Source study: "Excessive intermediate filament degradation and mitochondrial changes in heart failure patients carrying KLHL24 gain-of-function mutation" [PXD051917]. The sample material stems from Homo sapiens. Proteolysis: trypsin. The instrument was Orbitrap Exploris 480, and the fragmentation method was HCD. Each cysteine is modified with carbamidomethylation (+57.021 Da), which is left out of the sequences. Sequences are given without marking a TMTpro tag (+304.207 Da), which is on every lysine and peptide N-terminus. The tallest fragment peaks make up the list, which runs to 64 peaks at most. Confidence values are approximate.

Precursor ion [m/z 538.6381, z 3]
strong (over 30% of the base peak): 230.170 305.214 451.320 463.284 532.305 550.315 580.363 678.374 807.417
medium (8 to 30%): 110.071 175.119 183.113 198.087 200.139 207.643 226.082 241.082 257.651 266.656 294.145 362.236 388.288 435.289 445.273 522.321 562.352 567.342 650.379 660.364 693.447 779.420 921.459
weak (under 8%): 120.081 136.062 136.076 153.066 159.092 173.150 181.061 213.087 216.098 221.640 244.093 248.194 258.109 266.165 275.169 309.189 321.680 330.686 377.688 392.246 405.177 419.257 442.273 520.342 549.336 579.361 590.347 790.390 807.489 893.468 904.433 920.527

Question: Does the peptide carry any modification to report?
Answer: None.

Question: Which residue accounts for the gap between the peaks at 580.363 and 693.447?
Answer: gap=113.084; residue=leucine or isoleucine (L/I); residue mass=113.084

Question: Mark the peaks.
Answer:
y1	451.320
y2	580.363
b2	463.284
b3	550.315
b4	678.374
b5	807.417
cleaved tag	305.214
b3-H2O	532.305
b6	921.459
y2-H2O	562.352
b1	362.236
b2-H2O	445.273
int(EN-H2O)	226.082
y3	693.447
a4	650.379
a2	435.289
a3	522.321
b4-H2O	660.364
int(SQ-H2O)	198.087
a5	779.420
int(SQ)	216.098
int(EN)	244.093
a6	893.468
b5-NH3	790.390
int(QE)	258.109
y4	807.489
b6-NH3	904.433

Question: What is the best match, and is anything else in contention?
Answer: GTSQENIEK
Confidence in the match: very strong, 99%

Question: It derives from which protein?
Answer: Phytanoyl-CoA dioxygenase, peroxisomal (PHYH, O14832), residues 294 to 302.

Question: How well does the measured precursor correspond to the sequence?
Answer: Compared with the calculated m/z (538.6379), the error amounts to +0.4 ppm.

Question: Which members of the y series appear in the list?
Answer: y1, y2, y3 and y4.

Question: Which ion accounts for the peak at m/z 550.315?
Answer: It is b3 at m/z 550.315: the first 3 residues (GTS), charge 1+.